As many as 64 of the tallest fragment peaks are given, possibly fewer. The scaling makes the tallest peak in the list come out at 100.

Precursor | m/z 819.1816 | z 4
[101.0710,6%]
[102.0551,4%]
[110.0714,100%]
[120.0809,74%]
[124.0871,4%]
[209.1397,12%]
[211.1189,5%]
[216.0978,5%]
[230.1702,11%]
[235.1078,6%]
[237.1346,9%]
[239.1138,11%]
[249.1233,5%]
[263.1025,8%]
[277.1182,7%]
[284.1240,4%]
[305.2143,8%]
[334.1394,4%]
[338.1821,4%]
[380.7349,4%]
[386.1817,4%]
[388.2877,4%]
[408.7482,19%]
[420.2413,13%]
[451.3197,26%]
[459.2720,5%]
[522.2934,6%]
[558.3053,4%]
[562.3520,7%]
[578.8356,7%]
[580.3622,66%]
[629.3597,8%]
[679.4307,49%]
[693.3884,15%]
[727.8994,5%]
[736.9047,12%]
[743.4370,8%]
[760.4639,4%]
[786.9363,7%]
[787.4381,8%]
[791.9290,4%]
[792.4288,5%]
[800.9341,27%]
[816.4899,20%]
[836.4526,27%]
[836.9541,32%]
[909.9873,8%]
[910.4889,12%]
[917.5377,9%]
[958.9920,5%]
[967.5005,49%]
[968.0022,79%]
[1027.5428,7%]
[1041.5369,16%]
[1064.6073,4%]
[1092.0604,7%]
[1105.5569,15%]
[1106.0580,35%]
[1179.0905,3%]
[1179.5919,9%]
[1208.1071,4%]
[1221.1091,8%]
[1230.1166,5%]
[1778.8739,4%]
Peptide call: (+304.21)-DLARPGEITQSQAFDFEFTHVEK(+304.21)
Estimated confidence: confident
Calculated monoisotopic mass: 3272.6963 Da
Error: +0.3 ppm
Matched intensity: 92%
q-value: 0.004
Organism: Mus musculus
Order not shown by the fragments: L2-R4, P5-E7, F16-E17
Fragment annotation: [(101.0710, "imm. Q"), (102.0551, "imm. E"), (110.0714, "imm. H"), (120.0809, "imm. F"), (209.1397, "int(HV-CO)"), (211.1189, "int(TH-CO)"), (216.0978, "int(QS)"), (235.1078, "int(FD-CO)"), (237.1346, "int(HV)"), (239.1138, "int(TH)"), (249.1233, "int(FT)"), (263.1025, "int(FD)"), (277.1182, "int(FE)"), (284.1240, "int(PGE)"), (305.2143, "intact tag"), (334.1394, "int(AFD)"), (338.1821, "int(THV)"), (380.7349, "b4++"), (386.1817, "int(FTH)"), (408.7482, "y4++"), (420.2413, "b1"), (451.3197, "y1"), (459.2720, "y5++"), (522.2934, "b7++"), (562.3520, "y2-H2O"), (578.8356, "b8++"), (580.3622, "y2"), (629.3597, "b9++"), (679.4307, "y3"), (693.3884, "b10++"), (727.8994, "b11-H2O++"), (736.9047, "b11++"), (743.4370, "b4-NH3"), (760.4639, "b4"), (791.9290, "b12-H2O++"), (792.4288, "b12-H2O++ M+1"), (800.9341, "b12++"), (816.4899, "y4"), (836.4526, "b13++"), (836.9541, "b13++ M+1"), (909.9873, "b14++"), (910.4889, "b14++ M+1"), (917.5377, "y5"), (958.9920, "b15-NH3++"), (967.5005, "b15++"), (968.0022, "b15++ M+1"), (1064.6073, "y6"), (1105.5569, "b17++"), (1106.0580, "b17++ M+1"), (1179.0905, "b18++"), (1179.5919, "b18++ M+1"), (1221.1091, "b19-NH3++")]

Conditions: The sample under study is from Mus musculus. The digest was prepared with trypsin. Which instrument and fragmentation? Orbitrap Exploris 480 and HCD.